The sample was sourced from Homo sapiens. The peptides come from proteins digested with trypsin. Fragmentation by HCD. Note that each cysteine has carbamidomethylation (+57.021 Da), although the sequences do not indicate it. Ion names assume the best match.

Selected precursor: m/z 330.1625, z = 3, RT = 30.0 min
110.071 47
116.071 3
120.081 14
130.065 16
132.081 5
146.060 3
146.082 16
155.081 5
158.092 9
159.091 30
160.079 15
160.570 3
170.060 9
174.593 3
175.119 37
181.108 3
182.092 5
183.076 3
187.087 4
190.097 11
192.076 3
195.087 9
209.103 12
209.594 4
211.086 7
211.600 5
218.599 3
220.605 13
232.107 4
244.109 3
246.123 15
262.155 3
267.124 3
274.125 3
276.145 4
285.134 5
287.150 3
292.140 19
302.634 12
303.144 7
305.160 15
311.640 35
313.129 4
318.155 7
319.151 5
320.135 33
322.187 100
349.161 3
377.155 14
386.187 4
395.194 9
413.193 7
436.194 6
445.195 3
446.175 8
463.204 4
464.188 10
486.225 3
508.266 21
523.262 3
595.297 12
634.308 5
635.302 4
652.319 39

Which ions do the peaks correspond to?
175.119 = y_1 +R, 322.187 = y_2 +F, 508.266 = y_3 +W, 595.297 = y_4 +S, 652.319 = y_5 +G, 395.194 = y_6 2+ +H, 158.092 = y_1-NH3, 305.160 = y_2-NH3, 246.123 = y_3-NH3 2+, 634.308 = y_5-H2O, 386.187 = y_6-H2O 2+, 182.092 = b_2-H2O, 183.076 = b_2-NH3, 319.151 = b_3-H2O, 320.135 = b_3-NH3, 160.079 = b_3-H2O 2+, 160.570 = b_3-NH3 2+, 377.155 = b_4-NH3, 463.204 = b_5-H2O, 464.188 = b_5-NH3, 232.107 = b_5-H2O 2+, 181.108 = AH-CO internal, 195.087 = HG internal, 209.103 = AH internal, 110.071 = imm(H), 120.081 = imm(F), 159.091 = imm(W)

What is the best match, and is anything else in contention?
QAHGSWFR [near certain]